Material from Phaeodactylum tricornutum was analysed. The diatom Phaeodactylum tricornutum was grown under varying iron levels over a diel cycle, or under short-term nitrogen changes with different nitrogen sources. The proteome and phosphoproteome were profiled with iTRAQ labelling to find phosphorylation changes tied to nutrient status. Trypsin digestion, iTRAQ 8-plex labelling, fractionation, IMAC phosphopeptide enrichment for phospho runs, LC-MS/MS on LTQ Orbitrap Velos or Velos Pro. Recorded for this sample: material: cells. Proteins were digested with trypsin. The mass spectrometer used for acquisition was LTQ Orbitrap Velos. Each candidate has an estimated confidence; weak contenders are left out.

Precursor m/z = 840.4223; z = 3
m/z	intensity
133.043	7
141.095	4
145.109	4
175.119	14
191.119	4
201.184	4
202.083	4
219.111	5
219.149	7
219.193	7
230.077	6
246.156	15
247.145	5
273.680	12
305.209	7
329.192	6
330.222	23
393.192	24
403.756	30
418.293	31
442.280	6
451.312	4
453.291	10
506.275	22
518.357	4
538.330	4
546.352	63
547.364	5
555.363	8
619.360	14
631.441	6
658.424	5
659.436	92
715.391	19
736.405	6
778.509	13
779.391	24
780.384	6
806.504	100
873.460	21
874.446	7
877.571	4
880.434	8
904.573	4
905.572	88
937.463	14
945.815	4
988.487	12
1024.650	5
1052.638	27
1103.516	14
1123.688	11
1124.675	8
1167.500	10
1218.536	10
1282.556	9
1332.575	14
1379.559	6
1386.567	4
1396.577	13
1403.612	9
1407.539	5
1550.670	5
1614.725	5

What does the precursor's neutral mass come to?
The expression (m/z − 1.00728) × 3 evaluates to 2518.245 Da.

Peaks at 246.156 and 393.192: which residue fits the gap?
Delta = 147.036; match: methionine (M) with oxidation (residue mass 147.035).

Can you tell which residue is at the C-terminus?
Arginine, R.

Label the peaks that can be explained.
175.12 -> y1 | 246.16 -> y2 | 393.19 -> y3 | 506.28 -> y4 | 619.36 -> y5 | 779.39 -> y6 | 880.43 -> y7 | 937.46 -> y8 | 1167.50 -> y10 | 1282.56 -> y11 | 1396.58 -> y12 | 418.29 -> b1 | 546.35 -> b2 | 659.44 -> b3 | 806.50 -> b4 | 905.57 -> b5 | 1052.64 -> b6 | 1123.69 -> b7 | 329.19 -> y3-CH4SO | 555.36 -> y5-CH4SO | 715.39 -> y6-CH4SO | 873.46 -> y8-CH4SO | 988.49 -> y9-CH4SO | 1103.52 -> y10-CH4SO | 1218.54 -> y11-CH4SO | 1332.58 -> y12-CH4SO | 1379.56 -> y12-NH3 | 1403.61 -> y13-CH4SO | 518.36 -> a2 | 631.44 -> a3 | 778.51 -> a4 | 1024.65 -> a6 | 191.12 -> int. FA-CO | 202.08 -> int. ND-CO | 219.11 -> int. FA | 219.15 -> int. FV-CO | 230.08 -> int. ND | 247.15 -> int. FV | 133.04 -> C(cam) immonium | 305.21 -> cleaved tag

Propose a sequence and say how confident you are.
[+304.2054]-LQLFVFANDDDGTC[+57.0215]LLM[+15.9949]AR (99%)

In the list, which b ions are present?
b1, b2, b3, b4, b5, b6 and b7.